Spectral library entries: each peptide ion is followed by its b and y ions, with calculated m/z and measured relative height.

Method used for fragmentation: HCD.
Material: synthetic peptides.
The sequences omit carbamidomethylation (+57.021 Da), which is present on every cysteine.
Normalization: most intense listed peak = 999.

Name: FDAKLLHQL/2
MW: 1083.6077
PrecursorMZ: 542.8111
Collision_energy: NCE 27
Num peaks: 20
132.102 260 y1
260.160 380 y2
263.103 529 b2
334.140 180 b3
376.245 50 y6^2
397.219 410 y3
411.763 939 y7^2
413.235 200 b7^2
462.235 70 b4
469.277 340 y8^2
477.264 999 b8^2
510.303 230 y4
575.319 160 b5
623.388 450 y5
688.403 210 b6
751.482 180 y6
822.520 400 y7
825.462 919 b7
937.547 190 y8
953.520 110 b8

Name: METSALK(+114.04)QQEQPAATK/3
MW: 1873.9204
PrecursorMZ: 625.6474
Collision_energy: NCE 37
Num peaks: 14
147.113 200 y1
244.147 20 y5^2
248.160 320 y2
261.090 509 b2
319.198 260 y3
362.138 80 b3
390.235 110 y4
487.287 999 y5
615.346 120 y6
621.826 70 y10^2
744.389 260 y7
872.447 240 y8
1000.506 300 y9
1242.644 100 y10

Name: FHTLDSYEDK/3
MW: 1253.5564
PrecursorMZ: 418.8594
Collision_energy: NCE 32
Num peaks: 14
147.113 493 y1
262.140 613 y2
277.626 40 y4^2
285.135 999 b2
307.650 27 b5^2
351.166 27 b6^2
386.182 533 b3
391.182 386 y3
499.266 67 b4
554.246 293 y4
614.293 160 b5
641.278 213 y5
701.325 67 b6
756.305 53 y6

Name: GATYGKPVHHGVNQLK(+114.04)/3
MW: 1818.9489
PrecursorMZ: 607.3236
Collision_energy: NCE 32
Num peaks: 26
129.066 110 b2
230.114 320 b3
261.156 999 y1
374.240 240 y2
393.177 20 b4
450.198 30 b5
455.249 50 y7^2
502.298 30 y3
524.770 70 b10^2
553.281 120 b11^2
578.293 60 b6
602.815 80 b12^2
621.839 80 y10^2
659.836 529 b13^2
685.886 200 y11^2
723.865 929 b14^2
774.414 80 b8
780.408 490 b15^2
795.929 120 y13^2
846.452 90 y14^2
909.490 40 y7
911.473 350 b9
1048.532 50 b10
1204.622 30 b12
1242.670 60 y10
1318.665 30 b13

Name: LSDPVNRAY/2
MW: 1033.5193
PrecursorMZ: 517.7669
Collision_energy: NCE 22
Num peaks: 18
182.081 100 y1
201.123 320 b2
253.118 30 y2
316.150 360 b3
360.195 519 y6^2
409.219 40 y3
417.709 549 y7^2
427.230 130 b8^2
461.225 60 y8^2
512.271 40 b5
523.262 130 y4
622.331 70 y5
626.314 10 b6
719.383 999 y6
782.416 20 b7
834.410 509 y7
853.453 60 b8
921.442 260 y8

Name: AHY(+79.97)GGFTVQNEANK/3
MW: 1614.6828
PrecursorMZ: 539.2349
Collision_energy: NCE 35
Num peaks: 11
131.081 150 y2^2
147.113 809 y1
209.103 380 b2
261.156 589 y2
332.193 290 y3
452.133 280 b3
566.176 529 b5
575.278 659 y5
703.337 689 y6
713.244 999 b6
814.292 470 b7

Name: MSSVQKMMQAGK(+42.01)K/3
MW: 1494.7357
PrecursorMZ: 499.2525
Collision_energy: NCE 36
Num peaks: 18
147.113 589 y1
159.113 410 y2^2
219.080 220 b2
317.218 390 y2
374.240 509 y3
405.180 50 b4
445.277 639 y4
482.259 160 y8^2
546.289 80 y9^2
573.336 300 y5
595.823 90 y10^2
639.339 60 y11^2
661.334 70 b6
682.855 170 y12^2
704.376 699 y6
835.416 999 y7
963.511 569 y8
1091.570 260 y9

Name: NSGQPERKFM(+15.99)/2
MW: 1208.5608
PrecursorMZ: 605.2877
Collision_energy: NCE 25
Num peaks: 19
166.053 310 y1
202.082 290 b2
259.104 90 b3
313.122 160 y2
387.162 390 b4
412.210 80 y6^2
441.217 40 y3
449.230 30 b8^2
476.239 50 y7^2
504.750 400 y8^2
522.765 350 b9^2
548.266 290 y9^2
613.258 50 b6
769.359 30 b7
823.413 999 y6
897.454 120 b8
951.472 30 y7
1008.493 100 y8
1044.522 90 b9

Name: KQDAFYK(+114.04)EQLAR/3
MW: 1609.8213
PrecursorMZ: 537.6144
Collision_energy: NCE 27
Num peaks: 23
175.119 150 y1
246.156 230 y2
257.161 30 b2
359.240 300 y3
372.188 130 b3
429.743 220 y6^2
443.225 110 b4
487.299 480 y4
498.251 110 b7^2
511.275 200 y7^2
562.772 40 b8^2
584.809 50 y8^2
590.293 340 b5
616.341 999 y5
620.328 40 y9^2
626.801 40 b9^2
677.841 40 y10^2
683.344 40 b10^2
741.870 40 y11^2
753.357 380 b6
858.479 230 y6
995.495 40 b7
1021.543 60 y7